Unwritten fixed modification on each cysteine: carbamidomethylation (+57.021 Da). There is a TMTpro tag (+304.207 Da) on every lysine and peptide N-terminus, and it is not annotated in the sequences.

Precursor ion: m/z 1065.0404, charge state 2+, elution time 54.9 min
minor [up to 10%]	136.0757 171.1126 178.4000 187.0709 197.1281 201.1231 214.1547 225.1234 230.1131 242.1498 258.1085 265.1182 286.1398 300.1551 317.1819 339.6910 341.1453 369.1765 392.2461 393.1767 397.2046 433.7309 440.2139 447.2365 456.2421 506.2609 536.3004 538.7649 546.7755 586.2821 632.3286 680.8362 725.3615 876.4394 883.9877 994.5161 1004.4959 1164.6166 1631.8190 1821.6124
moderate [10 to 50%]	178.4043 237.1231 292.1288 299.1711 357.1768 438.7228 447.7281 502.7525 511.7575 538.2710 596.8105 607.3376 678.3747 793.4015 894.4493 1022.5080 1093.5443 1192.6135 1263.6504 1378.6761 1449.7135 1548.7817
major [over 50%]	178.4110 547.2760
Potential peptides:
1. SGSAADTQAVADAVTYQLG	high, 99%
Chemical formula: C84[13C]7H146N22[15N]2O34 | Calculated monoisotopic mass: 2128.0609 Da | Precursor error: +2.5 ppm | Share of listed intensity explained: 43% | Bond coverage: 14 of 18 | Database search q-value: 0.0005 | Organism: Homo sapiens | Neutral mass: 2128.066 Da | Peptide ends: one end was not made by the enzyme
Fragment matches:
136.0757  Y immonium
171.1126  y2-H2O+
230.1131  int. SAA
242.1498  int. AVA
258.1085  int. AAD
286.1398  int. VAD
299.1711  y3-H2O+
300.1551  y3-NH3+
317.1819  y3+
357.1768  int. AVAD
392.2461  b1+
393.1767  int. TYQ
506.2609  int. TYQL
536.3004  b3+
607.3376  b4+
678.3747  b5+
793.4015  b6+
876.4394  b7-H2O+
894.4493  b7+
994.5161  a8+
1004.4959  b8-H2O+
1022.5080  b8+
1093.5443  b9+
1164.6166  a10+
1192.6135  b10+
1263.6504  b11+
1378.6761  b12+
1449.7135  b13+
1548.7817  b14+
1631.8190  b15-H2O+

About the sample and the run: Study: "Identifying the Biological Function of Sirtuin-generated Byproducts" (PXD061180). The sample comes from Homo sapiens. Recorded for this sample: strain: HCT116; material: cell lysate; extract: soluble fraction after 48-58 °C heat gradient; multiplexed treatments: water control, O-acetyl-ADP-ribose, ADP-ribose, nicotinamide, NAD, AMP (1 mM each). Digestion was done with trypsin. Run on Orbitrap Fusion Lumos, fragmented with HCD.